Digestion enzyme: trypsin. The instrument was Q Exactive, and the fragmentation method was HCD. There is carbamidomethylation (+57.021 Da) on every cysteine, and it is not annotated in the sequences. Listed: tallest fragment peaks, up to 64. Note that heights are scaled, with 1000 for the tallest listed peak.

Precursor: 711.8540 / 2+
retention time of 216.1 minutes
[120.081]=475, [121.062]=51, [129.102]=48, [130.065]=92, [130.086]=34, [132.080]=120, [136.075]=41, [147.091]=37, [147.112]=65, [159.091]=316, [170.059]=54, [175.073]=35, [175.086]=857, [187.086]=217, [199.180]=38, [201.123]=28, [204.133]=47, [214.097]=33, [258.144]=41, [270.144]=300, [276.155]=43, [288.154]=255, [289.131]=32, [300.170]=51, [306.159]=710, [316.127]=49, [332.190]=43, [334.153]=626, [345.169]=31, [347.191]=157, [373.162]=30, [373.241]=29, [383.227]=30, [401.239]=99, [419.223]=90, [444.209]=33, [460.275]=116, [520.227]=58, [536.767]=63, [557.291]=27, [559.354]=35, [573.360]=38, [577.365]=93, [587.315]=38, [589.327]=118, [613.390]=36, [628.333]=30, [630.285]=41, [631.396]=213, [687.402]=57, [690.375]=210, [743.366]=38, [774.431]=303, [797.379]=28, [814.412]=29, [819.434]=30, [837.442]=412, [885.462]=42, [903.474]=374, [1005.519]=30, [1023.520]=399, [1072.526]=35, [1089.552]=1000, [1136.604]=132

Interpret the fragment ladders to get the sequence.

Precursor m/z 711.8540 at 2+ works out to 1421.693 Da neutral mass.

Take water plus a proton (19.018) as the start and read the y series from the C-terminus:
y1 147.112: +128.094 = K
y2 276.155: +129.043 = E
y3 347.191: +71.036 = A
y4 460.275: +113.084 = L/I
y5 573.360: +113.085 = L/I
y6 687.402: +114.042 = N
y7 774.431: +87.029 = S
y8 903.474: +129.043 = E
y9 1089.552: +186.078 = W
From the final y ion to the full peptide (MH+): 333.15 = a gap that may be F + W (this step gives no order)

With a proton (1.007) as the starting point, the b ladder from the N-terminus reads:
b2 334.153: +333.146 = a gap that may be F + W (this step gives no order)
b3 520.227: +186.074 = W

From these steps alone: [gap 333.146]WESNLLAEK. Leu and Ile weigh the same, so both are written L.

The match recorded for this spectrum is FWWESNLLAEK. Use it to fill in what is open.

FW accounts for the 333.146 gap (calc. 333.148).
The peptide's calculated mass is 1421.698 Da.

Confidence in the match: confident
Ion assignments:
y9: 1089.552
a2: 306.159
b2: 334.153
imm F: 120.081
y8: 903.474
imm W: 159.091
y7: 774.431
y3: 347.191
y4: 460.275
y1: 147.112
y9-NH3 2+: 536.767
b3: 520.227
y6: 687.402
int. WE: 316.127
y1-H2O: 129.102
y2: 276.155
y8-H2O: 885.462
y2-H2O: 258.144
y5: 573.360
y9-NH3: 1072.526
y1-NH3: 130.086
int. ESNL: 444.209
int. WW-CO: 345.169
int. WW: 373.162